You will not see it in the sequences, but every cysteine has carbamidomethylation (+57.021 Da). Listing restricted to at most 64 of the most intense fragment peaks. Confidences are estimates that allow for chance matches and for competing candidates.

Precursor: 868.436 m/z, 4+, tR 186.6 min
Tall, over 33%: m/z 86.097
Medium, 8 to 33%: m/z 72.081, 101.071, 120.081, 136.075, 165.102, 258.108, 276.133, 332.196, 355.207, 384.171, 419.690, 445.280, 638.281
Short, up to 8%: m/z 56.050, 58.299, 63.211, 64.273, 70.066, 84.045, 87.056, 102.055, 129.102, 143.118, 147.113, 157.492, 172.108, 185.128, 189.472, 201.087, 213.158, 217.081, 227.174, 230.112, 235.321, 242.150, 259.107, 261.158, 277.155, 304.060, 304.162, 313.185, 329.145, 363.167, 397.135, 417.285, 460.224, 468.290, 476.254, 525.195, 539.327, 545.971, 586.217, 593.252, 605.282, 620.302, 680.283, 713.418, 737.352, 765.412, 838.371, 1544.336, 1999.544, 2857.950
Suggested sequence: FQSSAVM[Oxidation]ALQEASEAYLVSLFEDTNLAAIHAK
Probability correct: 90%
Calculated mass: 3469.7075 Da
Matched intensity: 64%
Backbone bonds with an ion: 8 of 31
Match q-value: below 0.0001
Protein: Histone H3 (CNAG_06745, J9VMZ0)
Position in protein: 87-118
Order taken from the database: F1-Q2, S4-V6, M7-A8, L9-A27, H30-A31
Marked peaks: immonium L/I (86.097), b2+ (276.133), immonium F (120.081), immonium V (72.081), int. QE (258.108), immonium Y (136.075), y3+ (355.207), immonium Q (101.071), immonium E (102.055), y1+ (147.113), immonium E-H2O (84.045), b8+ (838.371), b2-NH3+ (259.107), b6+ (620.302), immonium N (87.056), int. LQ (242.150), int. LF (261.158), y4+ (468.290), y5+ (539.327), int. YL (277.155), y1-H2O+ (129.102), int. ALQ (313.185), b3+ (363.167), int. SE (217.081), int. AL (185.128), int. LV (213.158), int. EA (201.087), int. M[Oxidation]ALQ (460.224), int. QEA (329.145), int. QE-CO (230.112)

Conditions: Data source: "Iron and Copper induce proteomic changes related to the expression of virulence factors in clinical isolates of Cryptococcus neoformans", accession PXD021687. Taxonomy: Cryptococcus neoformans VNI. Sample conditions: strain: clinical isolate 2807 (VNI); material: cytoplasmic protein extract of yeast cells; medium: minimal medium. Enzyme used for proteolysis: trypsin. Spectra from Q Exactive HF.